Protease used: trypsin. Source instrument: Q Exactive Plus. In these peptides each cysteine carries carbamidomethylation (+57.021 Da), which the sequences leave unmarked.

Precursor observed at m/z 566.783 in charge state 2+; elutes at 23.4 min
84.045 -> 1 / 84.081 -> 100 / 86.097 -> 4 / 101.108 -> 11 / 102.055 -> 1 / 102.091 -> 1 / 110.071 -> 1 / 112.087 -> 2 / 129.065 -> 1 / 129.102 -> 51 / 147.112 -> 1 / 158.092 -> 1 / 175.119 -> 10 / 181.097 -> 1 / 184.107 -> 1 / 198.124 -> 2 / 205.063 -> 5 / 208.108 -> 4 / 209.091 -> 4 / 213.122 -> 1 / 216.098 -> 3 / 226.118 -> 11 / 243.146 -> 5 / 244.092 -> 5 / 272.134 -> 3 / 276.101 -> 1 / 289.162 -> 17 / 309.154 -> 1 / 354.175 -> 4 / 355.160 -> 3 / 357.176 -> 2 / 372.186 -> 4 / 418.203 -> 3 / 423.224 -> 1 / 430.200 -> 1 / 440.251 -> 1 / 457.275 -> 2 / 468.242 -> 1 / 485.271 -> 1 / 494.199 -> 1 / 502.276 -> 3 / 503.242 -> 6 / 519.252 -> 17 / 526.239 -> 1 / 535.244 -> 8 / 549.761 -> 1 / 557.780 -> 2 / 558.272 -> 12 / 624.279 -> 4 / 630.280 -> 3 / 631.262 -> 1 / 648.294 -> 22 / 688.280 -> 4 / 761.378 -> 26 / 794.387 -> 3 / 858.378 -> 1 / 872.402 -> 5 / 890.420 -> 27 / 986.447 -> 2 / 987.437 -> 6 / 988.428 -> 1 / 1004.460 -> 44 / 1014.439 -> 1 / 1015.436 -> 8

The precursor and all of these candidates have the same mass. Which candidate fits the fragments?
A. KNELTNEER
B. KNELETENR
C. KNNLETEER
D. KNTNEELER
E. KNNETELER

It's B: KNELETENR.

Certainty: very high, 99%
Ion assignments:
84.045 → Imm-E-H2O
84.081 → Imm-K-NH3
86.097 → Imm-L/I
101.108 → a1
102.055 → Imm-E
112.087 → Imm-R-NH3
158.092 → y1-NH3
175.119 → y1
216.098 → internal NE-CO
226.118 → b2-NH3
243.146 → b2
244.092 → internal NE
272.134 → y2-NH3
289.162 → y2
354.175 → b3-H2O
355.160 → b3-NH3
357.176 → internal NEL
372.186 → b3
418.203 → y3
457.275 → a4
468.242 → b4-NH3
485.271 → b4
519.252 → y4
557.780 → p-H2O^2+
558.272 → p-NH3^2+
630.280 → y5-H2O
631.262 → y5-NH3
648.294 → y5
761.378 → y6
872.402 → y7-H2O
890.420 → y7
986.447 → y8-H2O
987.437 → y8-NH3
1004.460 → y8